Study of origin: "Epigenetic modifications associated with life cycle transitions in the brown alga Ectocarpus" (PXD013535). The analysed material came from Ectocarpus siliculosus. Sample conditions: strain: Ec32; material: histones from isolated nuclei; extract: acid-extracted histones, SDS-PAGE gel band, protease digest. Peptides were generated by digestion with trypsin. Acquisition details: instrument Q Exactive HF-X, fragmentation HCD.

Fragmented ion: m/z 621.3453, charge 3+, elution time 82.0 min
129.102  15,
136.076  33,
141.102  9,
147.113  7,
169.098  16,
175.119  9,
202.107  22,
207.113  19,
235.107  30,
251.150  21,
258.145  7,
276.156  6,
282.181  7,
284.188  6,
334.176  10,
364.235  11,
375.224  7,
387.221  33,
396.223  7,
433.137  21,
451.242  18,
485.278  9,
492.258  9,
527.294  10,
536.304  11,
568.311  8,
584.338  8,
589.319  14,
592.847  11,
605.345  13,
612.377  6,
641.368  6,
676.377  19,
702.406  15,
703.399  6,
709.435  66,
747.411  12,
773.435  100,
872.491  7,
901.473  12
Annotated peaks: 773.435 -> y7, 709.435 -> y7-CH4SO, 387.221 -> y7++, 136.076 -> Y immonium, 235.107 -> b2, 207.113 -> a2, 169.098 -> int PA, 605.345 -> y5, 901.473 -> b10-H2O, 747.411 -> b8, 334.176 -> b3, 492.258 -> y4, 141.102 -> int PA-CO, 175.119 -> y1, 258.145 -> int VAS, 282.181 -> int PAL, 641.368 -> y13-H2O++
Proposed peptide: YAVASALAATAVPALVM[Oxidation]AR
How sure: very strong
PTMs: oxidation on M17 | Chemical formula: C83H140N22O24S | Calculated monoisotopic mass: 1861.0132 Da | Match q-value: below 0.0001 | Taxon: Ectocarpus siliculosus | Precursor neutral mass: 1861.014 Da | Residues the ladder does not order: Y1-A2, A4-A8, A9-V12, P13-A14, V16-A18